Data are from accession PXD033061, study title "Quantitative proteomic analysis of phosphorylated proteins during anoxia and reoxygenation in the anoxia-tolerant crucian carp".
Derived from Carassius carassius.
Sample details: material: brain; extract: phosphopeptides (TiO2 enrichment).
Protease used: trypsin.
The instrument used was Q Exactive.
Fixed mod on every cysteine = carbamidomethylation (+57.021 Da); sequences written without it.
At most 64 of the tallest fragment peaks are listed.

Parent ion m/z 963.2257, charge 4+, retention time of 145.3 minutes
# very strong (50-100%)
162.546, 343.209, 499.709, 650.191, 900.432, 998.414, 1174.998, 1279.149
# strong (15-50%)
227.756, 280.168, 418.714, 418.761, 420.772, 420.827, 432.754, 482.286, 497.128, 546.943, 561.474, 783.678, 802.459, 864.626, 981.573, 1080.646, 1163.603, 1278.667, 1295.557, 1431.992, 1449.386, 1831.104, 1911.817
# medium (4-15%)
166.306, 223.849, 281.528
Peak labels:
| m/z | ion |
|---|---|
| 343.209 | y_3 |
| 432.754 | b_8-H2O²⁺ |
| 482.286 | b_9-H2O²⁺ |
| 499.709 | y_8²⁺ |
| 900.432 | y_8-H3PO4 |
| 981.573 | b_9 |
| 998.414 | y_8 |
| 1080.646 | b_10 |
Ranking:
- TRPVLVESVVVLEEEDETTKATEPSLPS[Phospho]PLT[Phospho]PAR 60%